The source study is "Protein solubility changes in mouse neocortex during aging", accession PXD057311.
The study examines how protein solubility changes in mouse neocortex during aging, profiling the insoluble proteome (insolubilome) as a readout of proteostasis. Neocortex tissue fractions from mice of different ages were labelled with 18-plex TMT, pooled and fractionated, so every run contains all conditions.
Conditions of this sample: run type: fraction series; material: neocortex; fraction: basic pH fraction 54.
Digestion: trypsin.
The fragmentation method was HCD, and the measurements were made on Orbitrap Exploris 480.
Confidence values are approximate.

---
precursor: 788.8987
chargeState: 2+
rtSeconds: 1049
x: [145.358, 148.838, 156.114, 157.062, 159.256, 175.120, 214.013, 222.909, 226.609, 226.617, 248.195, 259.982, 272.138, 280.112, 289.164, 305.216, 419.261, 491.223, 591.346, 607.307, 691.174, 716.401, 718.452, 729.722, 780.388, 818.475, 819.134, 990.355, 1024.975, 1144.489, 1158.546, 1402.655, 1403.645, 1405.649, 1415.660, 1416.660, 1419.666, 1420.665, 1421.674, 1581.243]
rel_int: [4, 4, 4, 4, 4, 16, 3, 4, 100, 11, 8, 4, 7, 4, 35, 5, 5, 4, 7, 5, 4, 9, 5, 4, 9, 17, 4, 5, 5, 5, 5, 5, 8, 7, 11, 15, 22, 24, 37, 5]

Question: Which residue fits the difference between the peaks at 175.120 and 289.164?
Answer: Gap 114.044: asparagine (N), residue mass 114.043.

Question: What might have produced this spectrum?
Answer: [+304.2071]-NATLNHMSDNR (very strong)

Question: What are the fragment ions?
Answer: 289.164 y2+, 818.475 b5+, 175.120 y1+, 780.388 p-NH3++, 591.346 b3+, 272.138 y2-NH3+, 305.216 intact tag, 419.261 b1+, 1158.546 y10+, 491.223 y4+

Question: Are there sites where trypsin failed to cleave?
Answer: Missed cleavages: none.

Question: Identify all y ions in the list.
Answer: y1, y2, y4 and y10.